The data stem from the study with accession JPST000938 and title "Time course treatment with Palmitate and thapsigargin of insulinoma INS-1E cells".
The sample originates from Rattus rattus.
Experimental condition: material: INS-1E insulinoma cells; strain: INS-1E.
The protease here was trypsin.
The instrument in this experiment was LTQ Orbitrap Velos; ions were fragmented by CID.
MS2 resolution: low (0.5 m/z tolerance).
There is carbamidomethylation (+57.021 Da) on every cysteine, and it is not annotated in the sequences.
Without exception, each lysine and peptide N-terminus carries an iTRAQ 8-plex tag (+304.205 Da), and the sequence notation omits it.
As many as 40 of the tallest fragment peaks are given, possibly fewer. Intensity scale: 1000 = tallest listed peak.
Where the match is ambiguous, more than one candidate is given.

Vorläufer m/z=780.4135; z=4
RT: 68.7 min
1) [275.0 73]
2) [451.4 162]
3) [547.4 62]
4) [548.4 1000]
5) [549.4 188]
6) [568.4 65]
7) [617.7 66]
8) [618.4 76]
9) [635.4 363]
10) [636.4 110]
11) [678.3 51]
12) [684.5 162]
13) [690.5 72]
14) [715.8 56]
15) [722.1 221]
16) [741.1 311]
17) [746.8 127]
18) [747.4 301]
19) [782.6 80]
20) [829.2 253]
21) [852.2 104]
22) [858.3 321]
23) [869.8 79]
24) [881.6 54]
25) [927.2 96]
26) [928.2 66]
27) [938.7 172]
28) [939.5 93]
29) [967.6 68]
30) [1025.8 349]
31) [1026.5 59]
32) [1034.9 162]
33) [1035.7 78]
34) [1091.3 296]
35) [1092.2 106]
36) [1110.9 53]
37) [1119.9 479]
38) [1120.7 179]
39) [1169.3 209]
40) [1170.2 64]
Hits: {"EALLAEM[Oxidation]GVAM[Oxidation]REDGGTLGVFSPK": "high"}
Calculated mass: 3117.6300 Da
Matched intensity: 58%
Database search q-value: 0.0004
From protein: Kinesin-like protein KIF1A (Kif1a, F1M4A4)
Measured neutral mass: 3117.625 Da
Order not fixed by the main ion series: E1-E13, G15-T17
Annotation: 275.0 [y2²⁺], 451.4 [y1], 548.4 [y2], 549.4 [y2+i], 635.4 [y3], 636.4 [y3+i], 782.6 [y4], 869.8 [b13²⁺], 881.6 [y5], 927.2 [b14²⁺], 938.7 [y6], 939.5 [y6+i], 1025.8 [b17-H2O²⁺], 1034.9 [b17²⁺], 1091.3 [b18²⁺], 1119.9 [b19²⁺], 1169.3 [b20²⁺]